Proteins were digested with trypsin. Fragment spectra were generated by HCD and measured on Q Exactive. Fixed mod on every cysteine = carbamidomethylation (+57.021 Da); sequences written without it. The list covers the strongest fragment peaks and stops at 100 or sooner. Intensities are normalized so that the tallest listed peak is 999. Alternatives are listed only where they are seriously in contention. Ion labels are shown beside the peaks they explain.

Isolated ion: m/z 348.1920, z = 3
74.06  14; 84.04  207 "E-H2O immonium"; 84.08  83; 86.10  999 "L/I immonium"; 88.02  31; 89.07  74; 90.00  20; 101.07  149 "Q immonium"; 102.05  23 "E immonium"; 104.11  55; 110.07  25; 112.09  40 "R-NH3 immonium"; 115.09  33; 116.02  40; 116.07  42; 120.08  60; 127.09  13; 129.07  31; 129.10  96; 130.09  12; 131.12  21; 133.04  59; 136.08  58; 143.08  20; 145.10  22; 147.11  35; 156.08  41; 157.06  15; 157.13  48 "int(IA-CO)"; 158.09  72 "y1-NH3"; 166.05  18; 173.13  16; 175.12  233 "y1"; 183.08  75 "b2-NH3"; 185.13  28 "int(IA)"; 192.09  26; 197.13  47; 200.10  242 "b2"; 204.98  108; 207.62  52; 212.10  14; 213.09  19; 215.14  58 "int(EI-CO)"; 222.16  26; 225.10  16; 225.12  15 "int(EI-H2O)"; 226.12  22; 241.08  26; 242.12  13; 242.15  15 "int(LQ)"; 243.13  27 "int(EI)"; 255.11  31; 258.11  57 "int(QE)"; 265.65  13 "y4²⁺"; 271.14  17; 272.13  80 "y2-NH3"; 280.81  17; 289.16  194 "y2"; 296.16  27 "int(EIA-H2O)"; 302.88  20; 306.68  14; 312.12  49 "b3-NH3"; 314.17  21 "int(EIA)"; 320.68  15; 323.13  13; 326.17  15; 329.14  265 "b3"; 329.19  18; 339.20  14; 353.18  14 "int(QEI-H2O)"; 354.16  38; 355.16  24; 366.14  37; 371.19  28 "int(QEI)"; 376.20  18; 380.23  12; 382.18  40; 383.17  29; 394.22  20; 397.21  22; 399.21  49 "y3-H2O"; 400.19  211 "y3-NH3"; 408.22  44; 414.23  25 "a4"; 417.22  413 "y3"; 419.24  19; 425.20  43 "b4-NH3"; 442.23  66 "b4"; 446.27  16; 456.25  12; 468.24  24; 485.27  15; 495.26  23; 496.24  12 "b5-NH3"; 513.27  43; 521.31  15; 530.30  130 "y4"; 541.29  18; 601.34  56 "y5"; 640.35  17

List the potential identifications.
  AQEIALQNR (prob. 0.99)

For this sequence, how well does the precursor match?
Error -2.4 ppm vs. calculated m/z 348.1928.